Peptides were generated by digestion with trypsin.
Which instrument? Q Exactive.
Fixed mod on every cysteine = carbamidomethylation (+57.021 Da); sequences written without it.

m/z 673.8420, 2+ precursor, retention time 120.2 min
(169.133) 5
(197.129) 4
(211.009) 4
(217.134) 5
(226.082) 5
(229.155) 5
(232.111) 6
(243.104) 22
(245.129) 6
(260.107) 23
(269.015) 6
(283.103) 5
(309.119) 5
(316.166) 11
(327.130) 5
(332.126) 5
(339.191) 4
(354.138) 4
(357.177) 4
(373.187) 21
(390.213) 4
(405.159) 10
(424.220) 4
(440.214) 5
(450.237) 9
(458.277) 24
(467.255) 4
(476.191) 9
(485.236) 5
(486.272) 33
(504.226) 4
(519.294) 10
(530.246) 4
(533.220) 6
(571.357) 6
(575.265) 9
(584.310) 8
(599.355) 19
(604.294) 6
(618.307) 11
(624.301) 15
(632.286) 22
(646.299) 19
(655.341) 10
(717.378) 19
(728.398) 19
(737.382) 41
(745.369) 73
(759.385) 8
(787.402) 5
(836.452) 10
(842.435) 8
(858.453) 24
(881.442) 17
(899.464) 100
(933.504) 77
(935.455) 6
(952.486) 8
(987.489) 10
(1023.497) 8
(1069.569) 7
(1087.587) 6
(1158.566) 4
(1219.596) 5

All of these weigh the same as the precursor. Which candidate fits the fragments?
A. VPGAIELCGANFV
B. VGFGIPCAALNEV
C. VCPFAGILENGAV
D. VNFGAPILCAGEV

C, peptide VCPFAGILENGAV. Ion types: b and y; matched: 2 for A, 0 for B, 9 for C and 1 for D.

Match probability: 99%
Peak assignments: 232.111 a2; 260.107 b2; 316.166 internal PFA; 357.177 internal LEN; 373.187 internal PFAG; 405.159 internal CPF; 486.272 internal PFAGI; 504.226 b4; 575.265 b5; 599.355 internal PFAGIL; 604.294 a6; 632.286 b6; 717.378 a7; 745.369 b7; 858.453 b8; 987.489 b9; 1069.569 y11-H2O; 1087.587 y11; 1158.566 b11